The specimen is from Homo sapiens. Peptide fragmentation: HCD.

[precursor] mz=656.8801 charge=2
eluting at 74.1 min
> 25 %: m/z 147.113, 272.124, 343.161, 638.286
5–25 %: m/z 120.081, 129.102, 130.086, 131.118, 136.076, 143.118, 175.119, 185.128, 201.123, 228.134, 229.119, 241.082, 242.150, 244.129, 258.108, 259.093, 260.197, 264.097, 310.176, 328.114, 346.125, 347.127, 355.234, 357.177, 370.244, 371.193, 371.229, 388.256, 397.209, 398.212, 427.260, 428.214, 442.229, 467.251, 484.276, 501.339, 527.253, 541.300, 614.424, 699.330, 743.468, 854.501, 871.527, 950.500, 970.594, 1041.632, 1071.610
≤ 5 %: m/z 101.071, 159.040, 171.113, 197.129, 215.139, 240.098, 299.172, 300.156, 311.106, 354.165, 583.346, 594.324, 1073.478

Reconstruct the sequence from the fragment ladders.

The precursor at m/z 656.8801, charge 2+, has a neutral mass of 1311.746 Da.

The y-ion series, read from the C-terminus, with a start of 19.018 (water plus a proton):
y1 147.113: +128.095 = K
y2 260.197: +113.084 = L/I
y3 388.256: +128.059 = Q
y4 501.339: +113.083 = L/I
y5 614.424: +113.085 = L/I
y6 743.468: +129.044 = E
y7 871.527: +128.059 = Q
y8 970.594: +99.067 = V
y9 1041.632: +71.038 = A
Subtracting the last y ion from MH+: 271.12 = maybe D + R; order not shown

b-ion ladder, read starting at the N-terminus, from a single proton (1.007):
b1 159.040: +158.033 = D with the terminal +43.01
b2 272.124: +113.084 = L/I
b3 343.161: +71.037 = A
b4 442.229: +99.068 = V
b6 699.330: +257.101 = maybe A + W, or C(+57.02) + P, or E + Q; order not shown

The matching sequence is (carb)-DIAVQELLQLK, which has a calculated mass of 1311.740 Da. The ladders do not distinguish L from I.

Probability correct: 0.99
Fragment matches: 272.12 [b2], 343.16 [b3], 147.11 [y1], 871.53 [y7], 242.15 [LQ internal], 743.47 [y6], 501.34 [y4], 854.50 [y7-NH3], 260.20 [y2], 129.10 [y1-H2O], 970.59 [y8], 1041.63 [y9], 614.42 [y5], 371.23 [y3-NH3], 388.26 [y3], 442.23 [b4], 357.18 [VQE internal], 130.09 [y1-NH3], 371.19 [QEL internal], 244.13 [a2], 258.11 [QE internal], 185.13 [IA internal], 143.12 [AV-CO internal], 355.23 [LLQ internal], 484.28 [QELL internal], 228.13 [VQ internal], 370.24 [y3-H2O], 427.26 [y7-H2O^2], 699.33 [b6], 428.21 [AVQE internal], 240.10 [QE-H2O internal], 101.07 [immonium Q], 159.04 [b1], 299.17 [AVQ internal], 171.11 [AV internal]